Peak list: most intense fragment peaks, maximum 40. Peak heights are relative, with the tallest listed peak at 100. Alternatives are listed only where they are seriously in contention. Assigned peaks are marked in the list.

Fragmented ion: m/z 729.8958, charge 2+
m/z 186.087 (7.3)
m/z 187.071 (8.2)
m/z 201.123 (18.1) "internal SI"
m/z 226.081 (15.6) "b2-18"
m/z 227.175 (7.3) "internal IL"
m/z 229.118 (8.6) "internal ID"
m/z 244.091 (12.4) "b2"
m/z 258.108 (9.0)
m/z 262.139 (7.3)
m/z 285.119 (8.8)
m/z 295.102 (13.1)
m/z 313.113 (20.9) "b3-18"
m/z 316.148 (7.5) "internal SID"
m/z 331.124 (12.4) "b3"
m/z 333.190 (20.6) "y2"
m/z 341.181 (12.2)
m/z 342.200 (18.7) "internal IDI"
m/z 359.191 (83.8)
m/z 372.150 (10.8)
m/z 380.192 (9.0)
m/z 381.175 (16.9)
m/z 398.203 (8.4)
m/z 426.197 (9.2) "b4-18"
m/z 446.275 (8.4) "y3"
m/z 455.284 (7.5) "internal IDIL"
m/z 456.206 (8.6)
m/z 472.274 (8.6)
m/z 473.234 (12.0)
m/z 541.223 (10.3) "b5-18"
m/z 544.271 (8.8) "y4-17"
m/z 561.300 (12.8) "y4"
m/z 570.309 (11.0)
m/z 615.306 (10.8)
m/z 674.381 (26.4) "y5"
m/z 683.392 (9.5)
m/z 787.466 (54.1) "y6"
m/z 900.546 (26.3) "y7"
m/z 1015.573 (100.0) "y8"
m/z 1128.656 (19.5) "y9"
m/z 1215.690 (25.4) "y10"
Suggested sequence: ENSIDILLDIWK
How sure: 0.99
Alternatives: none
Formula: C67H107N15O21
Intensity explained: 64%
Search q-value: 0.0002
From protein: 5'-3' exoribonuclease 2 (RAT1, Q02792)
Protein's organism: Saccharomyces cerevisiae
Order not fixed by the main ion series: E1-N2, W11-K12

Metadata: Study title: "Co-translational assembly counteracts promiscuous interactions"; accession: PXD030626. The sample under study is from Saccharomyces cerevisiae. The sample: material: affinity pull-down eluate. The protease here was trypsin. The peptides were measured on Orbitrap Fusion Lumos. Processing: isotope clusters collapsed and converted to charge 1; other peaks left as measured.